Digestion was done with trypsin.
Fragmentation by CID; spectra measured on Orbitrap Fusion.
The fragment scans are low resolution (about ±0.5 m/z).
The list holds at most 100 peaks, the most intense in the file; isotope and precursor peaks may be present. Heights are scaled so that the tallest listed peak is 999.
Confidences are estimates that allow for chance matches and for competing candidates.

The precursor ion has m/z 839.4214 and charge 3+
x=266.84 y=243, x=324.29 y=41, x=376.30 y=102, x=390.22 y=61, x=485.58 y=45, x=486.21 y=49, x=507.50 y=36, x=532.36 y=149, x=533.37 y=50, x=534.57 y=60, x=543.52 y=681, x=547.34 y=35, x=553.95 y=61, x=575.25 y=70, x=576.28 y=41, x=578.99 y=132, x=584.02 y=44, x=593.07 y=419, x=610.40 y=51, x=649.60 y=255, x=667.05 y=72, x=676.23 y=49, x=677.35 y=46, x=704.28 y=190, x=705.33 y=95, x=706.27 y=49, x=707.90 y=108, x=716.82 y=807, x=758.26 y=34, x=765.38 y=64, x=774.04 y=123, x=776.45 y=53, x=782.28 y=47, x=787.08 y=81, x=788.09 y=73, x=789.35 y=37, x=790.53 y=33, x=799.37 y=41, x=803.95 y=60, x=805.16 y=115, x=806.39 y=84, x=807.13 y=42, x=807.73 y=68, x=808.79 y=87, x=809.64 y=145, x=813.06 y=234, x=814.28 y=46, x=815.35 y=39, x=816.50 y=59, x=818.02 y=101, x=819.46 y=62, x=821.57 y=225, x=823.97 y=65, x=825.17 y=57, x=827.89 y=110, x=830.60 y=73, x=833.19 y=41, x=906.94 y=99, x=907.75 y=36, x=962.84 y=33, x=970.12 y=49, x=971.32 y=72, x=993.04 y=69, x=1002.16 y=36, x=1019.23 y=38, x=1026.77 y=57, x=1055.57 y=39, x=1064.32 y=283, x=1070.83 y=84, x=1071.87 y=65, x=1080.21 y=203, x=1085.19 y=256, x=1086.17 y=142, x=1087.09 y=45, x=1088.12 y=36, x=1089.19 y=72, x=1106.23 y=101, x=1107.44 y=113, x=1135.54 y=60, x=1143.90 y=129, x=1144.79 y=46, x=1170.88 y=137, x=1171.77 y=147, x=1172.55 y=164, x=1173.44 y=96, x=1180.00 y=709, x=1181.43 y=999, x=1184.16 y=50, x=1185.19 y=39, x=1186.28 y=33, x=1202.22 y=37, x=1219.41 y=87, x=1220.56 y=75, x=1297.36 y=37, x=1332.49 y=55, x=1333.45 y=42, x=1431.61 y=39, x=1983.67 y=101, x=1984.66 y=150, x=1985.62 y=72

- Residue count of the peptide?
  The peptide has 17 residues.

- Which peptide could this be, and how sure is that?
  [TMT6plex]-C[Carbamidomethyl]GQEEHDVLLSNEEDRK[TMT6plex]
Est. probability: 0.99

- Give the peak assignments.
  266.84,y2++
324.29,y3++
376.30,y1
390.22,b1
485.58,b6++
532.36,y2
533.37,y2 13C
543.52,b7++
575.25,b3
593.07,b8++
610.40,y8++
649.60,b9++
667.05,y9++
676.23,a4
704.28,b4
705.33,b4 13C
707.90,y10-NH3++ or y10-H2O++
716.82,y10++
758.26,y4-H2O
774.04,y11++
776.45,y4
833.19,b5
906.94,y13++
971.32,y14++
993.04,b15++
1019.23,y6
1064.32,y16++
1070.83,b16++
1085.19,b7
1086.17,b7 13C
1106.23,y7
1219.41,y8
1220.56,y8 13C
1297.36,b9
1332.49,y9
1333.45,y9 13C
1431.61,y10
1984.66,b15
1985.62,b15 13C

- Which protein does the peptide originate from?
  Testin (TES, Q9UGI8), residues 46 to 62.